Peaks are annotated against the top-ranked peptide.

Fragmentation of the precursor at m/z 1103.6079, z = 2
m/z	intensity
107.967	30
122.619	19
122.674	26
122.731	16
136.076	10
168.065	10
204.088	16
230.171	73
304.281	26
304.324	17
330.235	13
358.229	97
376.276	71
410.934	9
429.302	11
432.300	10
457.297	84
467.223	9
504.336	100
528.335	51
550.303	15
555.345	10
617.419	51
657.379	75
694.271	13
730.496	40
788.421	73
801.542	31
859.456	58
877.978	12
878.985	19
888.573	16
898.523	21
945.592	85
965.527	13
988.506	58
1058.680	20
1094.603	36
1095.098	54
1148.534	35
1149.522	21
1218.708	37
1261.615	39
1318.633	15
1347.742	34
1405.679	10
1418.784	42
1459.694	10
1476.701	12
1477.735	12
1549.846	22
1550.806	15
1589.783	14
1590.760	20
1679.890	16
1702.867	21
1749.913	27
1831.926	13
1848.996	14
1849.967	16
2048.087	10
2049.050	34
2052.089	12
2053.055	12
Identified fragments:
ion	m/z
y1	376.276
y2	504.336
y3	617.419
y4	730.496
y5	801.542
y6	888.573
y7	945.592
y8	1058.680
y9	1218.708
y10	1347.742
y11	1418.784
y12	1549.846
y14	1749.913
y15	1848.996
b1	358.229
b2	457.297
b3	528.335
b4	657.379
b5	788.421
b6	859.456
b7	988.506
b8	1148.534
b9	1261.615
b10	1318.633
b11	1405.679
b12	1476.701
b13	1589.783
b14	1702.867
b12-NH3	1459.694
a1	330.235
a2	429.302
precursor-H2O++	1094.603
precursor-NH3++	1095.098
intact tag	230.171
Call: (+229.16)-QVAEMAEC(+57.02)IGSALIQK(+229.16), high
Formula: C89[13C]8H166N22[15N]2O29S2
Intensity explained: 75%
Bond coverage: 15 of 15
From protein: Long-chain-fatty-acid--CoA ligase 1 (Acsl1, P18163)
Protein positions: 126-141
Protein's organism: Rattus norvegicus
Neutral mass: 2205.201 Da

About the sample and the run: Sample from Rattus norvegicus. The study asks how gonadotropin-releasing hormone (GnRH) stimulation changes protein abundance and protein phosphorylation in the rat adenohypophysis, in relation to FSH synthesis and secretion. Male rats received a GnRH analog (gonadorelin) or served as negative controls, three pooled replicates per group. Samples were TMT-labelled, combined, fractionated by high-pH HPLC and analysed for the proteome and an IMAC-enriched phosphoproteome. For digestion, trypsin was used. Setup: Q Exactive HF, HCD.